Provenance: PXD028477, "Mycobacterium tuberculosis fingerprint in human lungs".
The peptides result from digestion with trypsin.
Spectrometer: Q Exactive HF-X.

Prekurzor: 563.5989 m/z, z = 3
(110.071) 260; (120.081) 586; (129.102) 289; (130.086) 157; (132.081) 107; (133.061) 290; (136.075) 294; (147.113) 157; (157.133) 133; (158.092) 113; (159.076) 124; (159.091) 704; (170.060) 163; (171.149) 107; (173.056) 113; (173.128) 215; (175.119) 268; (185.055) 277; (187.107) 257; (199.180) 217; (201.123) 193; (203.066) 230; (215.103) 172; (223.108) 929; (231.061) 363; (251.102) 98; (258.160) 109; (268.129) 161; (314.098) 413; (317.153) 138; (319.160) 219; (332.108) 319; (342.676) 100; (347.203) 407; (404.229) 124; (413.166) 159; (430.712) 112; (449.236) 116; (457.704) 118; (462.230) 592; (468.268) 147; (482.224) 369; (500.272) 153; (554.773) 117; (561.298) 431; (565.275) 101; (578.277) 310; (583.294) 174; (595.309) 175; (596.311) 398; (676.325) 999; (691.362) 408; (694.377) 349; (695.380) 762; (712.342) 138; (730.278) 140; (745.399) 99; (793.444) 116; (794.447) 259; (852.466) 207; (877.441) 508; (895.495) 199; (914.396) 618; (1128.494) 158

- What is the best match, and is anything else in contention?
  ALGHGEFSDVDVDTAR
Match confidence: firm, 99%

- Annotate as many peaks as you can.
  110.071 immonium H, 120.081 immonium F, 157.133 a2, 158.092 y1-NH3, 175.119 y1, 223.108 y4-NH3++, 347.203 y3, 457.704 b9++, 462.230 y4, 561.298 y5, 565.275 b6, 676.325 y6, 712.342 b7, 914.396 b9, 1128.494 b11
Apparently also in the isolation window: DDTVVIYGDK/2 at m/z 562.78, with 147.113 y1, 231.061 b2, 319.160 y3, 332.108 b3, 482.224 y4, 595.309 y5, 694.377 y6, 793.444 y7